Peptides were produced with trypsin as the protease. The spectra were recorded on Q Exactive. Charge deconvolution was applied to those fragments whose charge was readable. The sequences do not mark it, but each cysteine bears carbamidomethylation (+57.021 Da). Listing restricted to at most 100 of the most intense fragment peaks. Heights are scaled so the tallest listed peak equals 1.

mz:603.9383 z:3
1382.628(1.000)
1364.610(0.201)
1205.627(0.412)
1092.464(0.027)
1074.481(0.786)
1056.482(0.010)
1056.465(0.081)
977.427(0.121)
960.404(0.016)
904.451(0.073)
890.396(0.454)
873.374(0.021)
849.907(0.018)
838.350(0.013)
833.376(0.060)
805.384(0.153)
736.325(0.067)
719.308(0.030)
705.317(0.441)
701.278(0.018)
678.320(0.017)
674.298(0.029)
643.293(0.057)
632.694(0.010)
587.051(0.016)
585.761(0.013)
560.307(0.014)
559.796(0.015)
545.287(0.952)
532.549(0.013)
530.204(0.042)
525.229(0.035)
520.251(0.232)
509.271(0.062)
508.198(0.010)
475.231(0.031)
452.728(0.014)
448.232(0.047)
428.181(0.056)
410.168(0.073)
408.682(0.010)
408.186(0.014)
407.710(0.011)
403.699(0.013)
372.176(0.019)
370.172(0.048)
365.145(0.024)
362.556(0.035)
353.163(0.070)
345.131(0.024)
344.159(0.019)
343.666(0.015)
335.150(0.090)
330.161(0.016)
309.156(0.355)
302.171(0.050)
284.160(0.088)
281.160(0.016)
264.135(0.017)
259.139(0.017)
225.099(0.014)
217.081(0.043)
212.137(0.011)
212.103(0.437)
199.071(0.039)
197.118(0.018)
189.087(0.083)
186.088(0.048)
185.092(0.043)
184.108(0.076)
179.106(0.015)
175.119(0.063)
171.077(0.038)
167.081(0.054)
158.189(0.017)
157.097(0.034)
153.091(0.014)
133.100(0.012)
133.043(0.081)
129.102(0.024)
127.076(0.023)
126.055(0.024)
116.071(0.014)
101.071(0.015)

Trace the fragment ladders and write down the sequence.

For precursor m/z 603.9383 and charge 3+: neutral mass 1808.793 Da.

In the y series, reading runs from the C-terminus and begins at water plus a proton (19.018):
y1 175.119: +156.101 = R
y2 335.150: +160.031 = C(+57.02)
y3 448.232: +113.082 = L/I
y4 545.287: +97.055 = P
y5 705.317: +160.030 = C(+57.02)
y7 890.396: +185.079 = a gap (could be A + N, or G + Q, in either order)
y9 1074.481: +184.085 = a gap (could be P + S, in either order)
y ion 1382.628: +308.147 = residues left unassigned
Beyond the last y ion, up to the whole peptide (MH+): 427.17 = residues left unassigned

b ladder, read from the N-terminal end, beginning with a proton (1.007):
b2 217.081: +216.074 = a gap (could be D + T, or E + S, in either order)
b4 428.181: +211.100 = a gap (could be N + P, in either order)
b5 525.229: +97.048 = P
b7 736.325: +211.096 = a gap (could be N + P, in either order)
b8 833.376: +97.051 = P
b10 977.427: +144.051 = a gap (could be G + S, in either order)

b 833.376 plus y 890.396 differs from the neutral mass plus two protons by 87.04 = S
b 977.427 plus y 890.396 differs from the neutral mass plus two protons by 57.02 = G
b 977.427 plus y 705.317 differs from the neutral mass plus two protons by 128.06 = Q

These singly charged ions give only part of the sequence: [216.074 Da][211.100 Da]P[211.096 Da]PSGQCPLCR. L = Leu or Ile.

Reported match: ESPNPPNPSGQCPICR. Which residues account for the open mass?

216.074 Da is ES, whose residues add up to 216.075.
211.100 Da is PN, whose residues add up to 211.096.
211.096 Da is PN, whose residues add up to 211.096.
Total: 1808.793 Da calculated, 1808.793 Da from the precursor.

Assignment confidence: 99%
Fragment assignments: imm(Q) 101.07 | imm(C(cam)) 133.04 | SP-CO internal 157.10 | SP-H2O internal 167.08 | y1 175.12 | PN-CO internal 184.11 | SP internal 185.09 | GQ internal 186.09 | a2 189.09 | b2-H2O 199.07 | PN internal 212.10 | b2 217.08 | PNP internal 309.16 | y2 335.15 | y5++ 353.16 | PSGQ internal 370.17 | y6-NH3++ 408.68 | b4-H2O 410.17 | b4 428.18 | y3 448.23 | b5-NH3 508.20 | PNPPN internal 520.25 | b5 525.23 | PSGQC internal 530.20 | y4 545.29 | y10-H2O++ 585.76 | y11++ 643.29 | y5 705.32 | b7 736.33 | a8 805.38 | b8 833.38 | y7-NH3 873.37 | y7 890.40 | b10-NH3 960.40 | b10 977.43 | y9-H2O 1056.47 | y9 1074.48 | y12-H2O 1364.61 | y12 1382.63